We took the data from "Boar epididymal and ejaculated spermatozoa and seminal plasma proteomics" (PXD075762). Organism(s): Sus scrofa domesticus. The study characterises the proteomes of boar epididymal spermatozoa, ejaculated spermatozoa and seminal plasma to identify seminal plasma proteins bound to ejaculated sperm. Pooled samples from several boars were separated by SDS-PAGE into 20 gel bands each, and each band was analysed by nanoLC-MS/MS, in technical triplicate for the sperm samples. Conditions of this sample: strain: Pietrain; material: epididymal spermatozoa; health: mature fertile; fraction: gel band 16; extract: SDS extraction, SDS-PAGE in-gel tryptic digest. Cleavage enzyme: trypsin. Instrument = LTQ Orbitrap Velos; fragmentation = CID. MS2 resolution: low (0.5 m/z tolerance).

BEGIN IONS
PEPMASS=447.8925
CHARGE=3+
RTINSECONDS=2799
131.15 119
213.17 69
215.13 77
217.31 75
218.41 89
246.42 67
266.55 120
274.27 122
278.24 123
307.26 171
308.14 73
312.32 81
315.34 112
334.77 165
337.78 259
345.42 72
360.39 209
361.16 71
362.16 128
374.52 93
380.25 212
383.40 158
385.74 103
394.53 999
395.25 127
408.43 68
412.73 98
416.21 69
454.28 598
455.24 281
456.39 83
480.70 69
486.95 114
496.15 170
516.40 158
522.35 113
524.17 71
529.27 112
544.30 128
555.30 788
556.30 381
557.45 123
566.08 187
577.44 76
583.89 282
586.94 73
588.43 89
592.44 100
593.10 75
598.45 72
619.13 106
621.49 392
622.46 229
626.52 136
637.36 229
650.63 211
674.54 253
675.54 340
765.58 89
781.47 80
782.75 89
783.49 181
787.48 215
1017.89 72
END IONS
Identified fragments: 307.26: y2, 454.28: y3, 555.30: y4, 278.24: y4^2+, 334.77: y5^2+, 783.49: y6, 592.44: y9^2+, 315.34: b3, 674.54: b6, 337.78: b6^2+, 787.48: b7, 394.53: b7^2+, 598.45: b10^2+, 383.40: y6-H2O^2+, 131.15: a2, 395.25: b4-NH3 or y9^3+, 556.30: y4 iso1
Candidate sequences:
1. SARPFDLTFC[+57.0215]K - very high
Modifications: carbamidomethylation on C10
Molecular formula: C60H92N16O17S
Calculated mass: 1340.6547 Da
Error: +0.7 ppm
Precursor neutral mass: 1340.656 Da
Stretches of unproven order: S1-A2, P4-F5